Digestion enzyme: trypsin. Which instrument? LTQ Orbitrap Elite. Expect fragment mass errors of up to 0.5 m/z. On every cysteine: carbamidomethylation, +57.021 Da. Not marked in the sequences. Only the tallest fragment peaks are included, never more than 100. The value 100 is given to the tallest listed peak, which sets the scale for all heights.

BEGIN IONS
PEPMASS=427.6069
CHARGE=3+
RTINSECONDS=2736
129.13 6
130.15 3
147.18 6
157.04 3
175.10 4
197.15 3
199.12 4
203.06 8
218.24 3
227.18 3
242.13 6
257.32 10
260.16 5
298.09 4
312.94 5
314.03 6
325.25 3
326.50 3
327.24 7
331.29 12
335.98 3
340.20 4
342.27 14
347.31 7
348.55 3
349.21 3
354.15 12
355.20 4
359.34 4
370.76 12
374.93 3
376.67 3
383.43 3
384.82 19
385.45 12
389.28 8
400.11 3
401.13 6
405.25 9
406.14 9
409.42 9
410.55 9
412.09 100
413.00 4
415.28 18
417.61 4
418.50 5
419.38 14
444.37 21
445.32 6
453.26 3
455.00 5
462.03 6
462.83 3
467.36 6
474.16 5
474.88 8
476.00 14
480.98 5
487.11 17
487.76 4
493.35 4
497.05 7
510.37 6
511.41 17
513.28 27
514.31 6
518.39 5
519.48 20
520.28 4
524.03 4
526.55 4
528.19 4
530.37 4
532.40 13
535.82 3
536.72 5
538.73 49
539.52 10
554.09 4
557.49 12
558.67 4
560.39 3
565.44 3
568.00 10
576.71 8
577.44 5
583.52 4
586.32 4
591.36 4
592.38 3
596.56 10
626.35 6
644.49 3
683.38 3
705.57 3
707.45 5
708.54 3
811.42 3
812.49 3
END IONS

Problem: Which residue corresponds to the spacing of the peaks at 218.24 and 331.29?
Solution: The match is leucine or isoleucine (L/I): gap 113.05, residue mass 113.08.

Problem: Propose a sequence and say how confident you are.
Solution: LRKDPNIIIAK, near certain, 99%

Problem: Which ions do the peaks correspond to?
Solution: y1 (147.18), y2 (218.24), b4++ (257.32), y3 (331.29), y7++ (384.82), b7-H2O++ (410.55), b7++ (419.38), y4 (444.37), y4 13C (445.32), b8++ (476.00), b4 (513.28), b4 13C (514.31), b9++ (532.40), y5 (557.49), y5 13C (558.67), b10++ (568.00)

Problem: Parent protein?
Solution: Protein disulfide-isomerase (PDIA3, A0A8C0NPX9), residues 423 to 433; number of other genes with the same peptide: 1.